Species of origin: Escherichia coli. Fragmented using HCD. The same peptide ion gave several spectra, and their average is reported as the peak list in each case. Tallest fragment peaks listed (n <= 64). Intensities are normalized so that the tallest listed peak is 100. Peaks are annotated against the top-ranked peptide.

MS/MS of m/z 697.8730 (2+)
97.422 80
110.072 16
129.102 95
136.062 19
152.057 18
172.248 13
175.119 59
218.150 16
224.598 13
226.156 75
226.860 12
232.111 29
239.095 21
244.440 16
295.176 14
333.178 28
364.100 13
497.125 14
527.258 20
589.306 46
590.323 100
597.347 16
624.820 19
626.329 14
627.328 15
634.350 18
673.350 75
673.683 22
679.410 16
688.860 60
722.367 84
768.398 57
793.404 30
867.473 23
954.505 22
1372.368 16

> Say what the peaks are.
m/z 218.150: y2+ +AK
m/z 333.178: y3+ +D
m/z 527.258: y5+ +GH
m/z 626.329: y6+ +V
m/z 768.398: y8+ +AA
m/z 867.473: y9+ +V
m/z 954.505: y10+ +S
m/z 590.323: y12++ +PK
m/z 589.306: b13++
m/z 624.820: b14++ +A
m/z 129.102: y1-H2O+
m/z 688.860: precursor-H2O++
m/z 110.072: imm(H)

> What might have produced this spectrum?
AGSPKSVAAVGHDAK
How sure: 0.99

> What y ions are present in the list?
y2, y3, y5, y6, y8, y9, y10 and y12.

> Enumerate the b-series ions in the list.
b13 and b14.